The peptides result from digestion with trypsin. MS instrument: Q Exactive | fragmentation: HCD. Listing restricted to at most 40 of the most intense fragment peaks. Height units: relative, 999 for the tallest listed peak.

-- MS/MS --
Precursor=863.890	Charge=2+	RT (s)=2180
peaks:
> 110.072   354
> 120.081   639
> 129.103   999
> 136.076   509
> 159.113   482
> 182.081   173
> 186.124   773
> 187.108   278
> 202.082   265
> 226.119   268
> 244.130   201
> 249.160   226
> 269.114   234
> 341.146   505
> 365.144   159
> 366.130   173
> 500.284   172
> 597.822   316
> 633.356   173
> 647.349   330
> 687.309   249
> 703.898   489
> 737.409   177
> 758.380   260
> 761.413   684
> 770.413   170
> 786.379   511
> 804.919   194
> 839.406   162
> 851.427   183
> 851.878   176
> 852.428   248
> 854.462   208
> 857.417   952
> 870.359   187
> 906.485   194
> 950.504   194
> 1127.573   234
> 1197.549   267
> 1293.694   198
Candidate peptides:
- YLSEHGVAPQDFNSY: 0.90
PTMs: none | Calculated mass: 1725.7635 Da | Intensity explained: 42% | Observed mass: 1725.765 Da | Specificity: one end was not made by the enzyme
Peak identities: 182.081 = y1; 269.114 = y2; 870.359 = y7; 687.309 = b6; 786.379 = b7; 857.417 = b8; 1197.549 = b11; 365.144 = y3-18; 366.130 = y3-17; 839.406 = b8-18; 249.160 = a2; 758.380 = a7; 341.146 = internal PQD; 110.072 = immonium H; 120.081 = immonium F; 136.076 = immonium Y